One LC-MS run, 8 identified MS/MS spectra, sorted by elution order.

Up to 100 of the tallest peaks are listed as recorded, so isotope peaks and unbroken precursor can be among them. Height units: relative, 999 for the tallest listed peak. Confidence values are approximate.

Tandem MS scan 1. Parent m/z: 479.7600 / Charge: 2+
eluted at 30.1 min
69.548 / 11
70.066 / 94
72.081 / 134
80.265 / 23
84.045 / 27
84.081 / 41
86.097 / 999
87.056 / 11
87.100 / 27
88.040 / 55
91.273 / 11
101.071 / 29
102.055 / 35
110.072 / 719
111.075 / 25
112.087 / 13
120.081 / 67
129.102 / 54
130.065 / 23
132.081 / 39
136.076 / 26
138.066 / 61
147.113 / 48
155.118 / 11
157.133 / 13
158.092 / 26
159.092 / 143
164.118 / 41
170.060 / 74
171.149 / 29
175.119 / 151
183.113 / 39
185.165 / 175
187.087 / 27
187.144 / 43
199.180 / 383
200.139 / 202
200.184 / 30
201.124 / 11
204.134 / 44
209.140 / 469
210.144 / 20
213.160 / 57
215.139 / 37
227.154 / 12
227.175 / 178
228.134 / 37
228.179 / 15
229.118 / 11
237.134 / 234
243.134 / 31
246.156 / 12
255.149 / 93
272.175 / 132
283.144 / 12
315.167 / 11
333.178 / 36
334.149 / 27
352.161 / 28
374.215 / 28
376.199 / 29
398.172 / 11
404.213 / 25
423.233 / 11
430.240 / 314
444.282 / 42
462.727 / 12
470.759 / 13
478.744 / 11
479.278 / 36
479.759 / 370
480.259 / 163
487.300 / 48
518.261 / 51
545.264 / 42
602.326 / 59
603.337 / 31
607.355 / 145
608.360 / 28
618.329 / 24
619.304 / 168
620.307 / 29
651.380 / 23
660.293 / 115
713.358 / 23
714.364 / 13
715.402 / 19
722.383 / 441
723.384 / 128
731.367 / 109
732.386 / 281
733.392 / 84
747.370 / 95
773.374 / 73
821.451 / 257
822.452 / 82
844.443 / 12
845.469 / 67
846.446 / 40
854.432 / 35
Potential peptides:
- HVDTIFAR - confident, 99%
Calculated mass: 957.5032 Da
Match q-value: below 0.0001
Order not fixed by the main ion series: T4-F6
Ion assignments:
imm(L/I) 86.097
imm(H) 110.072
a2+ 209.140
y6+ 722.383
p++ 479.759
y7+ 821.451
b2+ 237.134
p++ isotope 480.259
y1+ 175.119
y5+ 607.355
imm(V) 72.081
y6+ isotope 723.384
y7+ isotope 822.452
imm(F) 120.081
imm(D) 88.040
TI-CO internal 187.144
TI internal 215.139
y3-NH3+ 376.199
y5+ isotope 608.360
b3+ 352.161
b3-H2O+ 334.149
imm(L/I) isotope 87.100
y1-NH3+ 158.092
imm(H) isotope 111.075
b6+ 713.358
a2+ isotope 210.144
b6+ isotope 714.364
imm(R-NH3) 112.087
y2+ 246.156
Probably co-isolated: LLITNAEGK, 2+, precursor 479.78. Ions: y1+ 147.113, y2+ 204.134, b2+ 227.175, y3+ 333.178, y4+ 404.213, y5+ 518.261, y6+ 619.304, y7+ 732.386, y8+ 845.469

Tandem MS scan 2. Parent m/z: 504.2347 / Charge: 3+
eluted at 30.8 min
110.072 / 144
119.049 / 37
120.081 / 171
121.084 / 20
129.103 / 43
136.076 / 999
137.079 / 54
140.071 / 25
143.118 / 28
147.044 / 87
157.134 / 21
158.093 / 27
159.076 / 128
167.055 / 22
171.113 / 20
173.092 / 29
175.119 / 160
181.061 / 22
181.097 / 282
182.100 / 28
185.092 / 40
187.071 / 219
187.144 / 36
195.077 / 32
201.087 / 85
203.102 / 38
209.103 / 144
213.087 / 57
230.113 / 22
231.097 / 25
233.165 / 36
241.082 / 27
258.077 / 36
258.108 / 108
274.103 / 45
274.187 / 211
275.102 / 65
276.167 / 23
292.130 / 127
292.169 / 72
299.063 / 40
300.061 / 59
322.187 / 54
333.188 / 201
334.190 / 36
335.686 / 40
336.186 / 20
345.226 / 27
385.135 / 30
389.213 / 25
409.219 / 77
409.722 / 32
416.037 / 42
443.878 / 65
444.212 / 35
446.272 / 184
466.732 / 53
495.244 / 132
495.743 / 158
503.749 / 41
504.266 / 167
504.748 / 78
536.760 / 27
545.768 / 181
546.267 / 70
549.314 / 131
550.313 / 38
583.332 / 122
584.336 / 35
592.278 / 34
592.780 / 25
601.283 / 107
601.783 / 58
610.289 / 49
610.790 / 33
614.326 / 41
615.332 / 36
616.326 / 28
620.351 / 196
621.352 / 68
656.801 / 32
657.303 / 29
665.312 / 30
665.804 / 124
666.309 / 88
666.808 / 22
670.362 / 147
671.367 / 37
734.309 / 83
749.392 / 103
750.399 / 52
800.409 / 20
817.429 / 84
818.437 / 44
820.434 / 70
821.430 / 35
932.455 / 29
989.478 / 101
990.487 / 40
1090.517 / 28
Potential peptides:
- YQETGDFSHLGTR - confident, 99%
Calculated mass: 1509.6848 Da
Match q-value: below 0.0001
Order not fixed by the main ion series: Y1-Q2
Ion assignments:
imm(Y) 136.076
y3+ 333.188
y4+ 446.272
y10++ 545.768
imm(F) 120.081
y1+ 175.119
y9++ isotope 495.743
y6+ 670.362
imm(H) 110.072
y9++ 495.244
TG internal 159.076
b2+ 292.130
y12-NH3++ 665.804
y5+ 583.332
y11-H2O++ 601.283
y9+ 989.478
y12-NH3++ isotope 666.309
y7+ 817.429
y7++ 409.219
y5++ 292.169
y10++ isotope 546.267
b2-NH3+ 275.102
y11-H2O++ isotope 601.783
ET-H2O internal 213.087
imm(Y) isotope 137.079
y8++ 466.732
y11++ 610.289
TGD internal 274.103
y7+ isotope 818.437
y9+ isotope 990.487
y6++ 335.686
ET-CO internal 203.102
y6+ isotope 671.367
y3+ isotope 334.190
y5+ isotope 584.336
y11++ isotope 610.790
y7++ isotope 409.722
y12-H2O++ 665.312
y8+ 932.455
LG-CO internal 143.118
y10+ 1090.517
y1-NH3+ 158.093
y10-H2O++ 536.760
ET internal 231.097
y2+ 276.167
y12-NH3++ 2nd isotope 666.808
LG internal 171.113
imm(F) isotope 121.084
y7-NH3+ 800.409
y6++ isotope 336.186
Probably co-isolated: DAAEAGFAVR, 2+, precursor 503.75. Ions: b2+ 187.071, b3+ 258.108, y2+ 274.187, y3+ 345.226, y5+ 549.314, y6+ 620.351, y7+ 749.392, y8+ 820.434

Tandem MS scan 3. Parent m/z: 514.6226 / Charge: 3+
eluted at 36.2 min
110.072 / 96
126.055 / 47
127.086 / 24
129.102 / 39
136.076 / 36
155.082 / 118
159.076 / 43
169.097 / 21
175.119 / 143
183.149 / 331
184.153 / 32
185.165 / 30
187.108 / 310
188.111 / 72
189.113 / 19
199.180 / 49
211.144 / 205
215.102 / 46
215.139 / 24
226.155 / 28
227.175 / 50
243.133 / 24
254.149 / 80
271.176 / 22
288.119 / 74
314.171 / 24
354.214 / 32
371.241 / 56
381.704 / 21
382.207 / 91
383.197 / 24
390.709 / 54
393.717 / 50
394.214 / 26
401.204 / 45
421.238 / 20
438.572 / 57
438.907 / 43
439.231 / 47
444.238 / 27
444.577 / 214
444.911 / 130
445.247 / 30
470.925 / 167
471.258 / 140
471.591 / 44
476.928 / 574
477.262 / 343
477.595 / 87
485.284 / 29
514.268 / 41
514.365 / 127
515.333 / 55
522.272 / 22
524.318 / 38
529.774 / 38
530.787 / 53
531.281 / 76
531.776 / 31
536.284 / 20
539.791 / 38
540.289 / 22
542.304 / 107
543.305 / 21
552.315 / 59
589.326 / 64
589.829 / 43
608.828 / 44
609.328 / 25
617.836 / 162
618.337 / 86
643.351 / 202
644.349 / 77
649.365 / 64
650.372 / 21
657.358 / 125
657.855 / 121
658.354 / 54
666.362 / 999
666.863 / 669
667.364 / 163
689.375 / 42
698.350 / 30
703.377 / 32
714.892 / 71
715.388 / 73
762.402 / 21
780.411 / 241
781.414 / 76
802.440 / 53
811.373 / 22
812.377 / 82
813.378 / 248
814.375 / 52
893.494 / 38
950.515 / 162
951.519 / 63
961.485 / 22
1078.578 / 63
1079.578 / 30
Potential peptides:
- LPPGVQGIHTGNPVR - confident, 99%
Calculated mass: 1540.8474 Da
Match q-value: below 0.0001
Order not fixed by the main ion series: P13-V14
Ion assignments:
y13++ 666.362
y13++ isotope 666.863
y14+++ 476.928
y14+++ isotope 477.262
a2+ 183.149
y7+ 780.411
y13+++ 444.577
b2+ 211.144
y6+ 643.351
y13++ 2nd isotope 667.364
y9+ 950.515
y12++ 617.836
y1+ 175.119
y13+++ isotope 444.911
y13-H2O++ 657.358
y13-H2O++ isotope 657.855
PG internal 155.082
y5+ 542.304
imm(H) 110.072
PGVQ internal 382.207
y14+++ 2nd isotope 477.595
y12++ isotope 618.337
PGV internal 254.149
y6+ isotope 644.349
y10-NH3++ 531.281
y7+ isotope 781.414
y14++ isotope 715.388
y14++ 714.892
y11++ 589.326
b7+ 649.365
y9+ isotope 951.519
y10+ 1078.578
PGVQGI internal 552.315
y3+ 371.241
y13-H2O++ 2nd isotope 658.354
y7++ 390.709
y10-H2O++ 530.787
PGVQG internal 439.231
y12-H2O++ 608.828
y11++ isotope 589.829
TG internal 159.076
y10++ 539.791
y8+ 893.494
y3-NH3+ 354.214
a2+ isotope 184.153
y10+ isotope 1079.578
y13+++ 2nd isotope 445.247
y4+ 485.284
y12-H2O++ isotope 609.328
PG-CO internal 127.086
y10++ isotope 540.289
y7-H2O+ 762.402
b7+ isotope 650.372
y7-H2O++ 381.704
y5+ isotope 543.305
PPGVQG internal 536.284

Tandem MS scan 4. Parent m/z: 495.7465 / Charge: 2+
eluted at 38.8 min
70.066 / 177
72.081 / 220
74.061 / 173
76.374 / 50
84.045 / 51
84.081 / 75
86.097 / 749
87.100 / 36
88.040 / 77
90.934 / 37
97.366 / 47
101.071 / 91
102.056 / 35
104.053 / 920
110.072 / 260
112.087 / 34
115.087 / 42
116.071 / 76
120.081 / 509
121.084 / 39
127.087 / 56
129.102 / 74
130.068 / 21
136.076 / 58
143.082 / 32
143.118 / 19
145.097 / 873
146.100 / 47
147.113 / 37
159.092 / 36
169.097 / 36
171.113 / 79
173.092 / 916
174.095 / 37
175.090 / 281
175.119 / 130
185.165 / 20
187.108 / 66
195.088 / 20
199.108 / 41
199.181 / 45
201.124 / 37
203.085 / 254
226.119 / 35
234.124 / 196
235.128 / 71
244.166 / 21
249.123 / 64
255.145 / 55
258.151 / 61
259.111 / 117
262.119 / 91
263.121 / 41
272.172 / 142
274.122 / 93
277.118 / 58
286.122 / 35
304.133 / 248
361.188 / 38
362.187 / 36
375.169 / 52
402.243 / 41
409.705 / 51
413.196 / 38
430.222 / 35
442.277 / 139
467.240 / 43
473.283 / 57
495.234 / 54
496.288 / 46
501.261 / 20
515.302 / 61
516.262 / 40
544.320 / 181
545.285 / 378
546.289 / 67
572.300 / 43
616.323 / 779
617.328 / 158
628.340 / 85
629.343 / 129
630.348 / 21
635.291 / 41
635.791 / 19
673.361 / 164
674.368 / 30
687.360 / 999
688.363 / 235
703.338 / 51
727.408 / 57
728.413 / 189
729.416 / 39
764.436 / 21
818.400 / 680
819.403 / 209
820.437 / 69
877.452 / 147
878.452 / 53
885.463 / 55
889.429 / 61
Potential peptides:
- TAMAACGLRP - fairly confident, 90%
Ion assignments:
y7+ 687.360
imm(M) 104.053
b2+ 173.092
a2+ 145.097
y6+ 616.323
imm(L/I) 86.097
y8+ 818.400
y5+ 545.285
AM-CO internal 175.090
AM internal 203.085
b3+ 304.133
y7+ isotope 688.363
y8+ isotope 819.403
imm(P) 70.066
a1+ 74.061
y6+ isotope 617.328
y2+ 272.172
y4+ 442.277
AMA internal 274.122
GL internal 171.113
y1+ 116.071
y5+ isotope 546.289
y2-NH3+ 255.145
b4+ 375.169
y8++ 409.705
a2+ isotope 146.100
AA-CO internal 115.087
b2+ isotope 174.095
imm(L/I) isotope 87.100
b3-H2O+ 286.122
CGLR internal 430.222
imm(R-NH3) 112.087
AA internal 143.082
GL-CO internal 143.118

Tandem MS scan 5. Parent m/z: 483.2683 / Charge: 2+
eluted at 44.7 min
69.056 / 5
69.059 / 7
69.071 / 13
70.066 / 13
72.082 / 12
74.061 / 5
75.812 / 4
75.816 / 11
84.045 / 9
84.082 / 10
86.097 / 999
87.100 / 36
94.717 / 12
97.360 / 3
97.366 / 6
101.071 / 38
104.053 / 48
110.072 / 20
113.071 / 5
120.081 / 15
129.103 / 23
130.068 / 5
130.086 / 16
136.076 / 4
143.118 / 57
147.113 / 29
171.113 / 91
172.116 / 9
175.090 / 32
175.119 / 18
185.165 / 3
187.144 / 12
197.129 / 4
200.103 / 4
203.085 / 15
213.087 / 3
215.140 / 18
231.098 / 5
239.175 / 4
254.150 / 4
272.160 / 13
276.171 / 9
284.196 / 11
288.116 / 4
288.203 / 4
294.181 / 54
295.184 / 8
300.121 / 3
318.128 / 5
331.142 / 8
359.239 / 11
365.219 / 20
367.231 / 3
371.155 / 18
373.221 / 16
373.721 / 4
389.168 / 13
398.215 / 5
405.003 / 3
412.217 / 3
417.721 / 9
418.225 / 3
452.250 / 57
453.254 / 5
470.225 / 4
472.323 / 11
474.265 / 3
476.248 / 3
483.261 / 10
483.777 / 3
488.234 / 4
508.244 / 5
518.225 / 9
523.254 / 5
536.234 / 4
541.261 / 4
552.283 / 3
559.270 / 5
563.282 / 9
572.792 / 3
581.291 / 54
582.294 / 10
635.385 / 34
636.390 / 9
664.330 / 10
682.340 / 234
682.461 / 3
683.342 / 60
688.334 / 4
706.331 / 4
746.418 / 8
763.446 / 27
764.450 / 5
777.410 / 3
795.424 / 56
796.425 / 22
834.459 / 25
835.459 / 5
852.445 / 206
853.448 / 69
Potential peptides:
- LGITESAFK - confident, 99%
Calculated mass: 964.5229 Da
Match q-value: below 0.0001
Order not fixed by the main ion series: none
Ion assignments:
imm(L/I) 86.097
y6+ 682.340
y8+ 852.445
b2+ 171.113
y8+ isotope 853.448
y6+ isotope 683.342
a2+ 143.118
y4+ 452.250
y7+ 795.424
y5+ 581.291
y2+ 294.181
imm(L/I) isotope 87.100
y1+ 147.113
y1-H2O+ 129.103
y7+ isotope 796.425
y3+ 365.219
IT internal 215.140
y1-NH3+ 130.086
imm(F) 120.081
GIT internal 272.160
TESA internal 389.168
IT-CO internal 187.144
b3+ 284.196
imm(K-NH3) 84.082
y6-H2O+ 664.330
y5+ isotope 582.294
y8-H2O++ 417.721
y2-H2O+ 276.171
imm(E-H2O) 84.045
y5-H2O+ 563.282
b2+ isotope 172.116
y2+ isotope 295.184
y7++ 398.215
y4+ isotope 453.254
TES internal 318.128
imm(T) 74.061
TE internal 231.098
GIT-H2O internal 254.150
IT-H2O internal 197.129
y7-H2O+ 777.410
TE-H2O internal 213.087
y8-H2O++ isotope 418.225
p-H2O++ 474.265
b4-H2O+ 367.231
TES-H2O internal 300.121

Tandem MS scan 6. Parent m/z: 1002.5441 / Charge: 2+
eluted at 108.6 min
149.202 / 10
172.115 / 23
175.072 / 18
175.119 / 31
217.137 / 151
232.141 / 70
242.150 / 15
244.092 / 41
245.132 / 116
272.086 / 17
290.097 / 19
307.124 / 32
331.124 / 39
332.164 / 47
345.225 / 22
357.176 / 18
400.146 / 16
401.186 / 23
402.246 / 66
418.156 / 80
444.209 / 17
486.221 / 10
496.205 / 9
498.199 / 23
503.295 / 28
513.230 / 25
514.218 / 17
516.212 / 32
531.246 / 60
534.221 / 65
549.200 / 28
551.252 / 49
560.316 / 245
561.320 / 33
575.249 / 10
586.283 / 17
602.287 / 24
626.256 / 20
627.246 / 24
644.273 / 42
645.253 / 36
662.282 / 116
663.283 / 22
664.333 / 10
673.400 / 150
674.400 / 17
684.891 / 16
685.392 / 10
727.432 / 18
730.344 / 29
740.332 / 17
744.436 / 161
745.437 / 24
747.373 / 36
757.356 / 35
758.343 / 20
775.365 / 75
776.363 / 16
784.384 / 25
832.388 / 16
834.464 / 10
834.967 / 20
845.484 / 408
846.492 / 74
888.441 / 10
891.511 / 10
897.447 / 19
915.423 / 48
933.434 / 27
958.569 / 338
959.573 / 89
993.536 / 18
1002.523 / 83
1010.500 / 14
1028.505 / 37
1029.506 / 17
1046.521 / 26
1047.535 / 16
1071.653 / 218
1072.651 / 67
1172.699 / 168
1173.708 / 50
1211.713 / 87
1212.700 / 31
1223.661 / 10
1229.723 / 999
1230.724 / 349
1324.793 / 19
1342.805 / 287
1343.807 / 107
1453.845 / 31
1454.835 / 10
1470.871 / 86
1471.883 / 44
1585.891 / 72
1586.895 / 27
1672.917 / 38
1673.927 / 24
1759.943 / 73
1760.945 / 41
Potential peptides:
- MLSSDQIGTLITALGTGIGR - confident, 99%
Calculated mass: 2003.0721 Da
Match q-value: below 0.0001
Order not fixed by the main ion series: M1-L2
Ion assignments:
y13+ 1229.723
y9+ 845.484
y13+ isotope 1230.724
y10+ 958.569
y14+ 1342.805
y6+ 560.316
y11+ 1071.653
y12+ 1172.699
y8+ 744.436
a2+ 217.137
y7+ 673.400
b2+ 245.132
b6+ 662.282
y14+ isotope 1343.807
y10+ isotope 959.573
y13-H2O+ 1211.713
y15+ 1470.871
SSDQ internal 418.156
b7+ 775.365
y9+ isotope 846.492
y18+ 1759.943
y16+ 1585.891
y2+ 232.141
y11+ isotope 1072.651
y4+ 402.246
b5+ 534.221
y12+ isotope 1173.708
b9-H2O+ 915.423
b3+ 332.164
y15+ isotope 1471.883
b6-H2O+ 644.273
y18+ isotope 1760.945
DQ internal 244.092
SDQ internal 331.124
y17+ 1672.917
b10-H2O+ 1028.505
b6-NH3+ 645.253
a7+ 747.373
b7-H2O+ 757.356
y6+ isotope 561.320
b5-H2O+ 516.212
y13-NH3+ 1212.700
y1+ 175.119
y15-NH3+ 1453.845
y5+ 503.295
b9+ 933.434
y16+ isotope 1586.895
b10+ 1046.521
y17+ isotope 1673.927
y8+ isotope 745.437
b4-H2O+ 401.186
b6+ isotope 663.283
y3+ 345.225
b7-NH3+ 758.343
y14-H2O+ 1324.793
SSD internal 290.097
p-H2O++ 993.536
SS internal 175.072
DQI internal 357.176
SDQI internal 444.209
SSD-H2O internal 272.086
y7+ isotope 674.400
b10-H2O+ isotope 1029.506
b7+ isotope 776.363
b8+ 832.388
QI internal 242.150

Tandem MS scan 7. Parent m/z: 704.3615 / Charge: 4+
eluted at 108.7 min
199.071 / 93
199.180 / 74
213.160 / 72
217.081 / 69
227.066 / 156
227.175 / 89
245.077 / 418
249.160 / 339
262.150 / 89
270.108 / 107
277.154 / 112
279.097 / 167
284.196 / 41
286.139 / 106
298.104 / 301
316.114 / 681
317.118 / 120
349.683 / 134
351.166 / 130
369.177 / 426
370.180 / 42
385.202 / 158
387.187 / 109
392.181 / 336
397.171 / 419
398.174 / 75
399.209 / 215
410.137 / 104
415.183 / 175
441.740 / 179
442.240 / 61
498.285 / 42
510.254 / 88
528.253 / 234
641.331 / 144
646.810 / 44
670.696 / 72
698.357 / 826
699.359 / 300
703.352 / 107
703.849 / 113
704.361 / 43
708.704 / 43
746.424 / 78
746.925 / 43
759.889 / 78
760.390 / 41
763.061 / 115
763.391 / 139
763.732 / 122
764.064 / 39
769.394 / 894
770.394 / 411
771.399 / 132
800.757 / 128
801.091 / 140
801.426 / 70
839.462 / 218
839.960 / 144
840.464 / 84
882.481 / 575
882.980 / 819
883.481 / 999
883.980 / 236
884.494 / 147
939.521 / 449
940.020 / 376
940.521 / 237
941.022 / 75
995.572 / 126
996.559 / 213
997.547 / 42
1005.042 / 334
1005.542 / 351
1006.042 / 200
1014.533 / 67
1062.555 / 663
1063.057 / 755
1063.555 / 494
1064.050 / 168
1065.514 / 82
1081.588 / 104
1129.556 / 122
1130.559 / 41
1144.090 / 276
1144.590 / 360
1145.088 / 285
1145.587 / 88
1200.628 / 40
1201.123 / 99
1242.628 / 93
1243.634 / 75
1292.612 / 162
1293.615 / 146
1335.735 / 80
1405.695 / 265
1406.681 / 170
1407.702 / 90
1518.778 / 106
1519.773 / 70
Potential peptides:
- EDAVLYDMLSWRPSGVILAGLEHSR - confident, 99%
Calculated mass: 2813.4170 Da
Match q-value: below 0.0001
Order not fixed by the main ion series: E1-D2, P13-V16, S24-R25
Ion assignments:
y16++ isotope 883.481
y7+ 769.394
y6+ 698.357
y16++ 882.980
y19++ isotope 1063.057
b3+ 316.114
y19++ 1062.555
y8+ 882.481
y19++ 2nd isotope 1063.555
y17++ 939.521
b4-H2O+ 397.171
b2+ 245.077
y7+ isotope 770.394
y17++ isotope 940.020
b21++ isotope 1144.590
y18++ isotope 1005.542
LY-CO internal 249.160
LYD internal 392.181
y18++ 1005.042
b3-H2O+ 298.104
y6+ isotope 699.359
b21++ 2nd isotope 1145.088
b21++ 1144.090
y17++ 2nd isotope 940.521
y16++ 2nd isotope 883.980
y4+ 528.253
y15++ 839.462
y3+ 399.209
y18++ 2nd isotope 1006.042
y8++ 441.740
b4+ 415.183
y19++ 3rd isotope 1064.050
YD internal 279.097
y7++ 385.202
b2-H2O+ 227.066
y5+ 641.331
y15++ isotope 839.960
y21+++ isotope 801.091
y20+++ isotope 763.391
y6++ 349.683
y7+ 2nd isotope 771.399
y21+++ 800.757
y9+ 995.572
y20+++ 2nd isotope 763.732
b3+ isotope 317.118
y20+++ 763.061
LY internal 277.154
a4+ 387.187
DAV internal 286.139
YDM internal 410.137
y21++ isotope 1201.123
y2+ 262.150
IL internal 227.175
b5-H2O+ 510.254
b21++ 3rd isotope 1145.587
y15++ 2nd isotope 840.464
y13+ 1335.735
y14++ 746.424
y17++ 3rd isotope 941.022
b4-H2O+ isotope 398.174
IL-CO internal 199.180
VL internal 213.160
y21+++ 2nd isotope 801.426
a2+ 217.081
y8++ isotope 442.240
p++++ 704.361
y19+++ 708.704
y14++ isotope 746.925
y9++ 498.285
AVL internal 284.196
y21++ 1200.628
y20+++ 3rd isotope 764.064

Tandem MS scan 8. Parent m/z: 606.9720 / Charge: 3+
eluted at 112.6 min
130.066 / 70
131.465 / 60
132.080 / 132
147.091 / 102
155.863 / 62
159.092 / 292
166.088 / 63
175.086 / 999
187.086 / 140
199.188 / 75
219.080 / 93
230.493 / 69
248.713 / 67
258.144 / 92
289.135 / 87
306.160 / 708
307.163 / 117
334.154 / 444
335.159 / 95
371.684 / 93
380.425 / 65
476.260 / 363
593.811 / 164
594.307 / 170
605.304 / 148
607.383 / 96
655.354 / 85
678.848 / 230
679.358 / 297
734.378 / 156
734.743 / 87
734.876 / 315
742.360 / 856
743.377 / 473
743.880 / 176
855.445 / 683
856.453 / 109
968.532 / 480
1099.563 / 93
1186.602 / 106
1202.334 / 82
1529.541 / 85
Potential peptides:
- FWEGLSMLIHEFGPR - confident, 99%
Calculated mass: 1817.8923 Da
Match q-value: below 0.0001
Order not fixed by the main ion series: F1-W2, E3-L5, F12-R15
Ion assignments:
y6+ 742.360
a2+ 306.160
y7+ 855.445
y8+ 968.532
y13++ 743.377
b2+ 334.154
y4+ 476.260
imm(W) 159.092
y13++ isotope 743.880
y13-H2O++ 734.378
y5+ 605.304
a2+ isotope 307.163
y7+ isotope 856.453
y10+ 1186.602
b2+ isotope 335.159
y6++ 371.684
y9+ 1099.563
SM internal 219.080
GLS internal 258.144

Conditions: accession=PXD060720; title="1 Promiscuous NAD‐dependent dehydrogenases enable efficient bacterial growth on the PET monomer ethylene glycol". The sample was taken from Paracoccus denitrificans SD1. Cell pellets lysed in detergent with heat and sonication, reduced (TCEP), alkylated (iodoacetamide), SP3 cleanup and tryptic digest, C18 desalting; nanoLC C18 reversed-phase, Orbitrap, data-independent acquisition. The proteins were cleaved with trypsin. The measurements used Orbitrap Exploris 480 as the mass spectrometer and HCD for fragmentation.